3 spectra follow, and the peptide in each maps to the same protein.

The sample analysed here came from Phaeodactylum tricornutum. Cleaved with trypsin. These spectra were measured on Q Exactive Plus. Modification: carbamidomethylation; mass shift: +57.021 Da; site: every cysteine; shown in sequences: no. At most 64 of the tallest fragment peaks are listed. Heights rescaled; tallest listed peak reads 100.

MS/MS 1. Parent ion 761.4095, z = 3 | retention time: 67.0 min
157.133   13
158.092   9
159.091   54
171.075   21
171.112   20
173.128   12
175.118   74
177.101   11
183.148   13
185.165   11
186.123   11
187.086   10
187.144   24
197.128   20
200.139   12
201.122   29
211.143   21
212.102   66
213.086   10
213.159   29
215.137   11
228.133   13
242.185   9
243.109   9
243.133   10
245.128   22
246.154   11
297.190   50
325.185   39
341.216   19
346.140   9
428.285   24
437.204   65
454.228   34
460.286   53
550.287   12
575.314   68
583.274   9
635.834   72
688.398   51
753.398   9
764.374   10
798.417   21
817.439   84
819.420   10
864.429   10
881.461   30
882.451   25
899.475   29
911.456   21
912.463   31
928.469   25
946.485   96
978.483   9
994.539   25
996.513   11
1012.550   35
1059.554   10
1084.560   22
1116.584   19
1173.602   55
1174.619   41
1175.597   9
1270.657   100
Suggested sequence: GKLNQAWTIPGGLEELDTIAR
Certainty: 99%
Matched peaks: y1-17 158.092 | Imm-W 159.091 | int. GL 171.112 | y1 175.118 | int. IP-28 183.148 | b2 186.123 | int. TI-28 187.144 | int. TI-18 197.128 | int. LN-28 200.139 | int. IP 211.143 | int. PGG 212.102 | int. TI 215.137 | int. LN 228.133 | int. KL 242.185 | int. NQ 243.109 | int. LE 243.133 | y2 246.154 | int. IPGG 325.185 | int. PGGLE 454.228 | y4 460.286 | y10-17^2 550.287 | y5 575.314 | y12^2 635.834 | y6 688.398 | b7 798.417 | y7 817.439 | b8-18 881.461 | b8-17 882.451 | b8 899.475 | y8-18 928.469 | y8 946.485 | b9-18 994.539 | b9 1012.550 | y9 1059.554 | y10 1116.584 | y11 1173.602 | y12 1270.657

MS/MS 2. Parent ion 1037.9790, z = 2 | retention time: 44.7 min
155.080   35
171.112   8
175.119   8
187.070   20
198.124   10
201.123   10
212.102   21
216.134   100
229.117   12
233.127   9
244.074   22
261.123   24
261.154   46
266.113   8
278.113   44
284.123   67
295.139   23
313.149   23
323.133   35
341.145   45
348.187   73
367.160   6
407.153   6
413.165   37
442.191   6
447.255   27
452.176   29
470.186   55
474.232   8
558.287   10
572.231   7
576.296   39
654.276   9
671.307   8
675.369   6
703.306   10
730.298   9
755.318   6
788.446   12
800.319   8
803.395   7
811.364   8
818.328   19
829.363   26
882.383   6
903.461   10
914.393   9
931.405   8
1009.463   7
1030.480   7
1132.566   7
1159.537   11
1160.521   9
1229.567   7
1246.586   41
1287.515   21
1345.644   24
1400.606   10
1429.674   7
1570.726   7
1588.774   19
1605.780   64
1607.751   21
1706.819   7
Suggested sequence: GPGEEPYVNNDDLVEVSKN
Certainty: 99%
Matched peaks: b2 155.080 | int. GE 187.070 | int. SK-18 198.124 | int. DL-28 201.123 | b3 212.102 | int. SK 216.134 | int. DL 229.117 | int. PY-28 233.127 | int. PY 261.123 | y2 261.154 | int. PGE-18 266.113 | int. PGE 284.123 | a4 313.149 | b4-18 323.133 | b4 341.145 | y3 348.187 | int. PGEE 413.165 | a5 442.191 | y4 447.255 | b5-18 452.176 | b5 470.186 | int. PYVN 474.232 | y5-18 558.287 | y5 576.296 | y6 675.369 | int. PYVNND 703.306 | b7 730.298 | y7 788.446 | y14^2 803.395 | b8-18 811.364 | b8 829.363 | y8 903.461 | y18^2 1009.463 | y10 1132.566 | y11-17 1229.567 | y11 1246.586 | b12 1287.515 | y12 1345.644 | b13 1400.606 | y14-17 1588.774 | y14 1605.780

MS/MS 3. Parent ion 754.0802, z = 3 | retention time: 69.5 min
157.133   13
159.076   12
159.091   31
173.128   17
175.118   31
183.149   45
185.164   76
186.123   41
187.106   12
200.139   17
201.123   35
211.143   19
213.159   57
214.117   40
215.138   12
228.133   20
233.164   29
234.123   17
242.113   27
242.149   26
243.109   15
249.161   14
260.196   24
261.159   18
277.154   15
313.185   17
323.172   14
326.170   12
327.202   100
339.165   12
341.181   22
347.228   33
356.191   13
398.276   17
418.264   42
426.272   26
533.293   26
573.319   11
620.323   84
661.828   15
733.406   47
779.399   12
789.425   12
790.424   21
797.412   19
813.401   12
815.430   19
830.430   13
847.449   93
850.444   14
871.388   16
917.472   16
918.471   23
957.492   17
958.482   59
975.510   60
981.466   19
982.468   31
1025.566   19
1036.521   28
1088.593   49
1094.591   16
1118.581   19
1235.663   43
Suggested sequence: IVNVSSASGPIFLQNLSDASLK
Certainty: 99%
Matched peaks: int. SA 159.076 | int. PI-28 183.149 | a2 185.164 | int. VN-28 186.123 | int. VS 187.106 | int. NL-28 200.139 | y4-17^2 201.123 | int. PI 211.143 | b2 213.159 | int. VN 214.117 | int. NL 228.133 | int. IF-28 233.164 | int. SGP 242.113 | int. LQ 242.149 | int. QN 243.109 | y2 260.196 | int. IF 261.159 | int. VNV 313.185 | b3 327.202 | y3 347.228 | int. LQN 356.191 | a4 398.276 | y4 418.264 | b4 426.272 | y5 533.293 | y6 620.323 | y7 733.406 | b9-18 797.412 | b9 815.430 | y8-17 830.430 | y8 847.449 | y9-18 957.492 | y9-17 958.482 | y9 975.510 | b11 1025.566 | y10 1088.593 | y11 1235.663

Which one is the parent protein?
Uncharacterized protein (PTTT1_LOCUS10965, A0A8J9S1B2).

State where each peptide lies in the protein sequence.
IVNVSSASGPIFLQNLSDASLK (36-57), GKLNQAWTIPGGLEELDTIAR (58-78), GPGEEPYVNNDDLVEVSKN (170-188).

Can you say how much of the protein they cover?
62 of its 188 residues (33%).